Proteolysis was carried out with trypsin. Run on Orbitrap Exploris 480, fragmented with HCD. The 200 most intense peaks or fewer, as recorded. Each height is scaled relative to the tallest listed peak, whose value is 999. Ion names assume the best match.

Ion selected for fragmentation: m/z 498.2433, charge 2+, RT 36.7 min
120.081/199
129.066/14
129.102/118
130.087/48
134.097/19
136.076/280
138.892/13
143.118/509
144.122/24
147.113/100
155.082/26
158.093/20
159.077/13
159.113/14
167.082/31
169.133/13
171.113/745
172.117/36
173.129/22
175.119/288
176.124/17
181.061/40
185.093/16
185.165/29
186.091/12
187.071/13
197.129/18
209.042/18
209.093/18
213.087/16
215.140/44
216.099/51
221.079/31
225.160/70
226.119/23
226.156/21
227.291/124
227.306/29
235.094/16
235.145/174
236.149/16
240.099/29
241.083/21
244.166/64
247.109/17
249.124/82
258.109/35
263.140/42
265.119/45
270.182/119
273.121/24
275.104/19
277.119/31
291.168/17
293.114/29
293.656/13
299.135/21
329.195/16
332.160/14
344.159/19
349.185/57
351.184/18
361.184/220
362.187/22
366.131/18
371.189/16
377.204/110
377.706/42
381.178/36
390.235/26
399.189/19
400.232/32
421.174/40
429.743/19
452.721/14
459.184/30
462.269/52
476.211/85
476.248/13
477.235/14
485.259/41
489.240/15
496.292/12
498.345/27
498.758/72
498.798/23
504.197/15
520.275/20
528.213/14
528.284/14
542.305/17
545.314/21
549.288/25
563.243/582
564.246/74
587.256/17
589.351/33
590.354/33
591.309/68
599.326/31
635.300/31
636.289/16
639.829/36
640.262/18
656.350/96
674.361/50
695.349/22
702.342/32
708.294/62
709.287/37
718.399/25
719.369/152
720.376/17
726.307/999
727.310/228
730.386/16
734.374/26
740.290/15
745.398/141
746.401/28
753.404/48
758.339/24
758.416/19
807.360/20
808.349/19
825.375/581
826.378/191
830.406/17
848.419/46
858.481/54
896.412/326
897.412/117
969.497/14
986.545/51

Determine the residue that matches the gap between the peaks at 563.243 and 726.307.
Here the gap is 163.064, a match for tyrosine (Y) with its residue mass of 163.063.

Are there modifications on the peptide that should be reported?
No, none to report.

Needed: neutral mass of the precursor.
Taking the proton mass 1.00728 off the m/z and then multiplying by 2 gives 994.472 Da.

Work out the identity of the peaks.
136.076 -> immonium Y, 143.118 -> a2+, 144.122 -> a2+ M+1, 158.093 -> y1-NH3+, 159.077 -> internal DA-CO, 171.113 -> b2+, 172.117 -> b2+ M+1, 175.119 -> y1+, 176.124 -> y1+ M+1, 187.071 -> internal DA, 235.145 -> internal VY-CO, 236.149 -> internal VY-CO M+1, 263.140 -> internal VY, 270.182 -> b3+, 273.121 -> y2-NH3+, 344.159 -> y3-NH3+, 361.184 -> y3+, 362.187 -> y3+ M+1, 366.131 -> internal YSD, 459.184 -> y4-NH3+, 476.211 -> y4+, 489.240 -> p-H2O++, 520.275 -> b5+, 563.243 -> y5+, 564.246 -> y5+ M+1, 635.300 -> b6+, 708.294 -> y6-H2O+, 709.287 -> y6-NH3+, 726.307 -> y6+, 727.310 -> y6+ M+1, 807.360 -> y7-H2O+, 808.349 -> y7-NH3+, 825.375 -> y7+, 826.378 -> y7+ M+1, 896.412 -> y8+, 897.412 -> y8+ M+1

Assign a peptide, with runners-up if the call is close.
1. VAVYSDADR [very high, 99%]

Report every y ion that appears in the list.
y1, y3, y4, y5, y6, y7 and y8.

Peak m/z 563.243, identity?
m/z 563.243, ion y5+, the last 5 residues (SDADR), charge 1+.

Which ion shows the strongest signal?
Peak at m/z 726.307, assigned y6+: the last 6 residues (YSDADR), charge 1+.

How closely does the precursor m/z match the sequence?
The m/z should be 498.2433 in theory, so the error is +0.1 ppm.